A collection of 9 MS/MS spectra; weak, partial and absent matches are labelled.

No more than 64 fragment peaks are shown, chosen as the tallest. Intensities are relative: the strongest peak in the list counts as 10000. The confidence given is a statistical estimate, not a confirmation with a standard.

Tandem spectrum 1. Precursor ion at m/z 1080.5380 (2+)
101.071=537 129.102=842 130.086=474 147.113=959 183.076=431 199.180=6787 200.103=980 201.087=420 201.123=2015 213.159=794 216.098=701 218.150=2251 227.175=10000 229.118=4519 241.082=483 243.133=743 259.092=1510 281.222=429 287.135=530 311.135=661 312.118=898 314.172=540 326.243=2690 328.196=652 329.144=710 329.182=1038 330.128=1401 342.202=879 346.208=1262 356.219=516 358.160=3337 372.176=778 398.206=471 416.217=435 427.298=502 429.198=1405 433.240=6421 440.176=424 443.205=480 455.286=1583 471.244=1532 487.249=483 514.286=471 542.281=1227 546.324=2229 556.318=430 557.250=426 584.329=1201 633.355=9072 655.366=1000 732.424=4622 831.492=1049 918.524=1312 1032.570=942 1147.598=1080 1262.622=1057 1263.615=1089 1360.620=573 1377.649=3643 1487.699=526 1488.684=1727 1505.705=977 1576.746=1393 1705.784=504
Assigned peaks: y1 147.11 | y2 218.15 | y3 346.21 | y4 433.24 | y5 546.32 | y6 633.36 | y7 732.42 | y8 831.49 | y9 918.52 | y10 1032.57 | y11 1147.60 | y12 1262.62 | y13 1377.65 | y14 1505.71 | y15 1576.75 | y16 1705.78 | b2 227.18 | b3 326.24 | b4 455.29 | b5 584.33 | b6 655.37 | y1-H2O 129.10 | y1-NH3 130.09 | y2-NH3 201.12 | y3-H2O 328.20 | y3-NH3 329.18 | y4-NH3 416.22 | y13-NH3 1360.62 | y14-H2O 1487.70 | y14-NH3 1488.68 | a2 199.18 | internal EA-H2O 183.08 | internal AQ 200.10 | internal EA 201.09 | internal IV 213.16 | internal SQ 216.10 | internal VE 229.12 | internal EE-H2O 241.08 | internal EE 259.09 | internal SQA 287.14 | internal EAQ-H2O 311.14 | internal EEA-H2O 312.12 | internal EAQ 329.14 | internal EEA 330.13 | internal IVE 342.20 | internal VEE 358.16 | internal VEEA 429.20 | internal IVEE 471.24 | Q immonium 101.07 | y12 M+1 1263.62
Possible identities:
1. LIVEEAQN[+0.9840]DDNSVVSLSQAK (prob. 0.95)
Chemical formula: C90H150N24O37
Observed mass: 2159.061 Da
Residues the ladder does not order: none

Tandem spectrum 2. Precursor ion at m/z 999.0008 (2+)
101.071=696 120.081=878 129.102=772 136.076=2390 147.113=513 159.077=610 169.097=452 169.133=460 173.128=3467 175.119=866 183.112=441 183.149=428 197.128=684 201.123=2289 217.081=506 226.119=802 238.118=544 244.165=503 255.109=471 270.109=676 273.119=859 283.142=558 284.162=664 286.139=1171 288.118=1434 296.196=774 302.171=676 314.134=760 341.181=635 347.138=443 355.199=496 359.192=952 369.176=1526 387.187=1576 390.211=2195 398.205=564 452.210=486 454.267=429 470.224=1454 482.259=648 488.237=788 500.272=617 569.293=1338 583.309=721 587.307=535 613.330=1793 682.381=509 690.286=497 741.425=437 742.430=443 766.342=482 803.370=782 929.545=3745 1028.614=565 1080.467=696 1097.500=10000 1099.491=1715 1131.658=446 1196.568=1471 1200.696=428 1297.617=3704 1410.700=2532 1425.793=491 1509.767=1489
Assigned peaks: y1 175.12 | y3 390.21 | y6 766.34 | y9 1097.50 | y10 1196.57 | y11 1297.62 | y12 1410.70 | y13 1509.77 | b2 201.12 | b3 302.17 | b5 488.24 | b6 587.31 | y9-NH3 1080.47 | b2-H2O 183.11 | b3-H2O 284.16 | b5-H2O 470.22 | b6-H2O 569.29 | b7-H2O 682.38 | a2 173.13 | internal PA 169.10 | internal VP-CO 169.13 | internal VP 197.13 | internal TN[+0.9840] 217.08 | internal TN[+0.9840]A-H2O 270.11 | internal N[+0.9840]AV 286.14 | internal TN[+0.9840]A 288.12 | internal VTN[+0.9840]A 387.19 | Q immonium 101.07 | F immonium 120.08 | Y immonium 136.08
Possible identities:
1. TVTN[+0.9840]AVITVPAYFNDSQR (prob. 0.80)
Observed mass: 1995.987 Da

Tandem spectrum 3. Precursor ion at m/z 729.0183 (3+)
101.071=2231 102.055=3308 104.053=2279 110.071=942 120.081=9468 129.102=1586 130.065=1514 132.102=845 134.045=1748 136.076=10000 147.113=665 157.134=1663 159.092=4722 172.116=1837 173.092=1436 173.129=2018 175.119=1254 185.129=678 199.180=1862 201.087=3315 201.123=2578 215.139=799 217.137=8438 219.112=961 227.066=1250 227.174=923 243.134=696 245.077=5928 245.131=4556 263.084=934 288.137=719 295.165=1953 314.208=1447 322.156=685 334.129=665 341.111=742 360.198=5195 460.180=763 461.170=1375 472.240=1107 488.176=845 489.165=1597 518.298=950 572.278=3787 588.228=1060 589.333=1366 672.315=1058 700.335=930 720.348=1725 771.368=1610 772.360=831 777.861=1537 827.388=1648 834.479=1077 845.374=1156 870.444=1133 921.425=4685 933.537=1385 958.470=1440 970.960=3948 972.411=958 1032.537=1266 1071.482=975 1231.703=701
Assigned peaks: y1 175.12 | y3 360.20 | y5 572.28 | y6 700.34 | y7 771.37 | y8 870.44 | y13++ 720.35 | y14++ 777.86 | y15++ 827.39 | y17++ 921.43 | y18++ 970.96 | b2 245.13 | a2 217.14 | internal VGM 288.14 | Q immonium 101.07 | M immonium 104.05 | F immonium 120.08
Possible identities:
1. MLVGMVDTIFADVAQPDQGR + a sodium ion in place of a proton (+21.982 Da) (site open) (prob. 0.90)
Taxon: Drosophila melanogaster
Observed mass: 2184.033 Da

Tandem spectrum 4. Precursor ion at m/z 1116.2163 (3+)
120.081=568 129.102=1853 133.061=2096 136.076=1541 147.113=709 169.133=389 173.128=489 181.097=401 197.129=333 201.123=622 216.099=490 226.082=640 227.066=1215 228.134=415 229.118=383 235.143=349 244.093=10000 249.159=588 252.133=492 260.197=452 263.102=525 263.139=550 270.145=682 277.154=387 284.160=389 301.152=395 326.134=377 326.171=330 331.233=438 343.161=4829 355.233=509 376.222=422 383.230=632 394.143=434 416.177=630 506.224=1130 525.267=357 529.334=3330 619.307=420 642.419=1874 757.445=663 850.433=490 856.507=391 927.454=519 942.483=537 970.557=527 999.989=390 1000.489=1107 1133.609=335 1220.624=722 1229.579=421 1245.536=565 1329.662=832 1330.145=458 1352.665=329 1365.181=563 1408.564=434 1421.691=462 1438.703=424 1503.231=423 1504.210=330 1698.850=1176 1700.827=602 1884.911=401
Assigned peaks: y1 147.11 | y2 260.20 | y3 331.23 | y5 529.33 | y6 642.42 | y7 757.45 | y8 856.51 | y9 970.56 | y10 1133.61 | y15 1698.85 | y17++ 942.48 | y18++ 999.99 | b2 244.09 | b3 343.16 | b4 506.22 | b5 619.31 | y1-H2O 129.10 | y13-NH3 1421.69 | b2-H2O 226.08 | b2-NH3 227.07 | b3-NH3 326.13 | a2 216.10 | internal SL-CO 173.13 | internal SL 201.12 | internal QV 228.13 | internal LD 229.12 | internal VY-CO 235.14 | internal YL-CO 249.16 | internal PTA-H2O 252.13 | internal VY 263.14 | internal PTA 270.15 | internal YL 277.15 | internal N[+0.9840]GK 301.15 | internal DLP 326.17 | internal VYL 376.22 | internal LPTA 383.23 | internal DN[+0.9840]GK 416.18 | Y immonium 136.08
Possible identities:
1. DQVYLASLETLDN[+0.9840]GKPYSMSYNVDLPTAIK (prob. 0.95)
Chemical formula: C149H232N34O51S
Observed mass: 3345.627 Da
Residues the ladder does not order: D1-Q2, A6-D12, G14-K15, P16-S20, P26-T27

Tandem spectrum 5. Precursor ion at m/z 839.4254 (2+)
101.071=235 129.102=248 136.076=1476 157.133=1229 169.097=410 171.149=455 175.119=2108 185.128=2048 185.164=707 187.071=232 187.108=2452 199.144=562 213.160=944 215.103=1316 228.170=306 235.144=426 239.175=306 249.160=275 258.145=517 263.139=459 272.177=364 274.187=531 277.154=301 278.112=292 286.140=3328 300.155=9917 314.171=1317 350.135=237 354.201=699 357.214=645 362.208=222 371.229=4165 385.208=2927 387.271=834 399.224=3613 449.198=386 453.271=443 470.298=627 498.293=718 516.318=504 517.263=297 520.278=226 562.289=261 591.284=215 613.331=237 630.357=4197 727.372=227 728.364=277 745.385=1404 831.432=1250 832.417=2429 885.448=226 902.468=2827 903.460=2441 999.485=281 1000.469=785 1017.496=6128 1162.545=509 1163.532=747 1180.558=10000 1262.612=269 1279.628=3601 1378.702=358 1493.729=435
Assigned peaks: y1 175.12 | y2 274.19 | y3 387.27 | y4 516.32 | y5 630.36 | y6 745.39 | y7 832.42 | y8 903.46 | y9 1017.50 | y10 1180.56 | y11 1279.63 | y12 1378.70 | y13 1493.73 | b2 185.13 | b3 300.16 | b4 399.22 | b5 498.29 | b11 1162.55 | y5-NH3 613.33 | y6-H2O 727.37 | y6-NH3 728.36 | y8-H2O 885.45 | y9-H2O 999.49 | y9-NH3 1000.47 | y10-NH3 1163.53 | y11-NH3 1262.61 | a2 157.13 | a4 371.23 | a5 470.30 | internal VV-CO 171.15 | internal LV-CO 185.16 | internal AD 187.07 | internal DV-CO 187.11 | internal VV 199.14 | internal LV 213.16 | internal DV 215.10 | internal VY-CO 235.14 | internal VY 263.14 | internal YN 278.11 | internal ADV 286.14 | internal DVV 314.17 | internal VVY 362.21 | internal ADVV 385.21 | Y immonium 136.08
Possible identities:
1. IADVVYNASN[+0.9840]NELVR (prob. 0.98)
Chemical formula: C72H116N20O26
Taxon: Drosophila melanogaster
Observed mass: 1676.836 Da
Residues the ladder does not order: I1-A2

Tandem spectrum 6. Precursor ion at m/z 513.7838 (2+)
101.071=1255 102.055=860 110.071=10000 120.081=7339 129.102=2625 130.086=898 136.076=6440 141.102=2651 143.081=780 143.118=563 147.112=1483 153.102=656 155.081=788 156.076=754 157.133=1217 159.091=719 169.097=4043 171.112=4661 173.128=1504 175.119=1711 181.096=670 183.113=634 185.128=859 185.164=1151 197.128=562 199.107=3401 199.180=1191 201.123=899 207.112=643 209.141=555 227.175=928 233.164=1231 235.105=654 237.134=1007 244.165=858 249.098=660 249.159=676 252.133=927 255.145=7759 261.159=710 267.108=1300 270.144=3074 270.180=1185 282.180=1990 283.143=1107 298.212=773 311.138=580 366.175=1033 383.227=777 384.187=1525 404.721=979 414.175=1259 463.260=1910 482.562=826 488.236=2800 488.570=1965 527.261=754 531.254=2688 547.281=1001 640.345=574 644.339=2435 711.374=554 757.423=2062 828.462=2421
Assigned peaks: y2 255.15 | y3 384.19 | y4 531.25 | y5 644.34 | y6 757.42 | y7 828.46 | y8++ 463.26 | b2 199.11 | b3 270.14 | b4 383.23 | y2-H2O 237.13 | y3-H2O 366.18 | b2-H2O 181.10 | b3-H2O 252.13 | a2 171.11 | internal PA-CO 141.10 | internal AL-CO 157.13 | internal PA 169.10 | internal AL 185.13 | internal LI-CO 199.18 | internal LI 227.18 | internal IF-CO 233.16 | internal EH-H2O 249.10 | internal IF 261.16 | internal EH 267.11 | internal PAL 282.18 | internal ALI 298.21 | internal FEH 414.18 | internal IFEH 527.26 | E immonium 102.06 | H immonium 110.07 | F immonium 120.08
Possible identities:
1. TPALIFEHV (prob. 0.99)
Chemical formula: C49H75N11O13
Taxon: Drosophila melanogaster
Observed mass: 1025.553 Da
Residues the ladder does not order: H8-V9

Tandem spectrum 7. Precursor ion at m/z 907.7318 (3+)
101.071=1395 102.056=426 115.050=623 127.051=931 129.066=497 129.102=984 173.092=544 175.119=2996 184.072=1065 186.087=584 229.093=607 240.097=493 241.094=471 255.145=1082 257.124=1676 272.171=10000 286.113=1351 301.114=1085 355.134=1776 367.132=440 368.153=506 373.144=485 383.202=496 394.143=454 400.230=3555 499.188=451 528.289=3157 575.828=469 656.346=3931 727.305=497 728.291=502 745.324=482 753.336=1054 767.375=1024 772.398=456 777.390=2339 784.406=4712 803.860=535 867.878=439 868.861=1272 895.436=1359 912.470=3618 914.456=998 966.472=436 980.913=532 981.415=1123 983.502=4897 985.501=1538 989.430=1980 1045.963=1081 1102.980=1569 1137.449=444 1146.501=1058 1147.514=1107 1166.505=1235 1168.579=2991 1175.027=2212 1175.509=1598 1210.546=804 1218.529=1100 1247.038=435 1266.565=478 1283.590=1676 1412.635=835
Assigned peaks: y1 175.12 | y2 272.17 | y3 400.23 | y4 528.29 | y5 656.35 | y6 784.41 | y7 912.47 | y8 983.50 | y10 1168.58 | y11 1283.59 | y13++ 753.34 | y14++ 803.86 | y15++ 867.88 | y17++ 989.43 | y18++ 1045.96 | y19++ 1102.98 | y20++ 1146.50 | y21++ 1175.03 | y22++ 1218.53 | y23++ 1247.04 | b2 115.05 | b4 229.09 | b5 286.11 | b6 373.14 | y2-NH3 255.15 | y3-NH3 383.20 | y6-NH3 767.38 | y7-NH3 895.44 | y8-NH3 966.47 | y11-NH3 1266.57 | y17-NH3++ 980.91 | y21-NH3++ 1166.51 | b6-H2O 355.13 | b8-H2O 499.19 | b10-NH3 727.31 | internal TA 173.09 | internal GQ 186.09 | internal QQ 257.12 | internal DGQ 301.11 | Q immonium 101.07 | E immonium 102.06 | y17-NH3++ M+1 981.42
Possible identities:
1. GGGGGSGSNLNEQTAEDGQAQQQQQPR with a sodium ion in place of a proton (+21.982 Da); the site is not settled (prob. 0.90)
Observed mass: 2720.174 Da

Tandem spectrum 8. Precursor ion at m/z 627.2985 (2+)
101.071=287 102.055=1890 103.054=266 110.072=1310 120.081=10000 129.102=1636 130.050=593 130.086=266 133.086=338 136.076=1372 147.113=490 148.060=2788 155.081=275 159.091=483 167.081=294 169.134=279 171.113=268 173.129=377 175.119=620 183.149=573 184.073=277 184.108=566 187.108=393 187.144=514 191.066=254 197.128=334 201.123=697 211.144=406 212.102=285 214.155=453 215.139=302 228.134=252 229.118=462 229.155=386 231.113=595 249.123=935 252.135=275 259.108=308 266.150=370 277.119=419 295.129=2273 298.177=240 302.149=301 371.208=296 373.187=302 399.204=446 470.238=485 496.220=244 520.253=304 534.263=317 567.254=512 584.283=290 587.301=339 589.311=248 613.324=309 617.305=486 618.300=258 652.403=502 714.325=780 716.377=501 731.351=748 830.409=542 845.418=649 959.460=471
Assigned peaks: y1 148.06 | y2 295.13 | b2 212.10 | b6 584.28 | b7 731.35 | b9 959.46 | y1-H2O 130.05 | y2-H2O 277.12 | b5-NH3 496.22 | b6-NH3 567.25 | b7-NH3 714.33 | a2 184.11 | internal PG 155.08 | internal VE-CO 201.12 | internal VE 229.12 | internal PPG 252.14 | internal PGF 302.15 | internal PGFA 373.19 | internal PPGF 399.20 | internal PPGFA 470.24 | internal PGFAF 520.25 | internal PPGFAF 617.31 | E immonium 102.06 | F immonium 120.08
Possible identities:
1. NPPGFAFVEFE (prob. 0.99)
Chemical formula: C61H80N12O17
Observed mass: 1252.582 Da
Residues the ladder does not order: N1-P2, P3-A6, V8-E9

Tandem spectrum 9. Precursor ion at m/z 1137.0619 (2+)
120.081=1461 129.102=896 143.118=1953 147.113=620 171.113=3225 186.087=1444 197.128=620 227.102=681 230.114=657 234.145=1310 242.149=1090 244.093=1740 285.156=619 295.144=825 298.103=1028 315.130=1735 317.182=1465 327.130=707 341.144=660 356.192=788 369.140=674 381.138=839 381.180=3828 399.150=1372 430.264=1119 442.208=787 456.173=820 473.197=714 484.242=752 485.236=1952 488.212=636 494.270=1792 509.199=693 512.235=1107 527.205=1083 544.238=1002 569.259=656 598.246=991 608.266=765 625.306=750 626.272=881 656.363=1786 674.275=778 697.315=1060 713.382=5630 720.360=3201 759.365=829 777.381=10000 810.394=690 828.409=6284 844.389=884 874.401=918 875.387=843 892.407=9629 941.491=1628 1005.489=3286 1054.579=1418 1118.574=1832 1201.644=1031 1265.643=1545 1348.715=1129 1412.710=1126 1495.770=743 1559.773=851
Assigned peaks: y1 147.11 | y2 234.15 | y3 381.18 | y6 720.36 | y7 777.38 | y8 892.41 | y9 1005.49 | y10 1118.57 | y11 1265.64 | y12 1412.71 | y13 1559.77 | b2 171.11 | b3 242.15 | b4 356.19 | b5 485.24 | y1-H2O 129.10 | y3-CH4SO 317.18 | y4-CH4SO 430.26 | y6-CH4SO 656.36 | y7-CH4SO 713.38 | y7-H2O 759.37 | y8-CH4SO 828.41 | y8-H2O 874.40 | y8-NH3 875.39 | y9-CH4SO 941.49 | y10-CH4SO 1054.58 | y11-CH4SO 1201.64 | y12-CH4SO 1348.72 | b6-NH3 569.26 | b7-NH3 626.27 | b8-NH3 697.32 | b9-NH3 844.39 | a2 143.12 | internal AN 186.09 | internal PE 227.10 | internal TGA 230.11 | internal NE 244.09 | internal VAN 285.16 | internal FF 295.14 | internal ANE 315.13 | internal N[+0.9840]GPE 399.15 | F immonium 120.08
Possible identities:
1. AVANETGAFFFLIN[+0.9840]GPEIM[+15.9949]SK (prob. 0.99)
Chemical formula: C104H157N23O32S
Observed mass: 2272.109 Da
Residues the ladder does not order: A1-V2, T6-A8, P16-I18

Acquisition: Derived from Drosophila melanogaster. Protease used: trypsin. Precursors were fragmented using HCD; instrument: Q Exactive.